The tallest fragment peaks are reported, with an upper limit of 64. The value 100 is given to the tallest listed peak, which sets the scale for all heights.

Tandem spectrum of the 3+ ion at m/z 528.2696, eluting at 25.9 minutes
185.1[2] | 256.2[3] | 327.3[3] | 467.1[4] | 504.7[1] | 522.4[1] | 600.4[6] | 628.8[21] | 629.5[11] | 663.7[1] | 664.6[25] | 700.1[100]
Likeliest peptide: ALAAGGYDVEK[+8.0142]NNSR[+10.0083] (0.90)
PTMs: a heavy SILAC label on K11 and a heavy SILAC label on R15
Formula: C53[13C]12H105N15[15N]6O24
Theoretical neutral mass: 1581.7866 Da
Matched intensity: 90%
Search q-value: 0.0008
Measured neutral mass: 1581.787 Da
Residues whose order the peaks leave open: A1-L2, G6-R15
Identified fragments: 600.4 -> y10^2+, 628.8 -> y11^2+, 664.6 -> y12^2+, 467.1 -> y13^3+, 256.2 -> b3, 327.3 -> b4, 700.1 -> y13^2+ or b14^2+

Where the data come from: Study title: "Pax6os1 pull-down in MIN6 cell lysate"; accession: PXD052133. Sample species: Mus musculus. Experimental condition: strain: MIN6; material: cell lysate; treatment: RNA pull-down; bait: Pax6os1 (heavy) mixed with Slc16a1 3' UTR control (light). Proteolysis: trypsin. Fragmentation was carried out by CID, with Orbitrap Fusion as the instrument. Expect fragment mass errors of up to 0.5 m/z.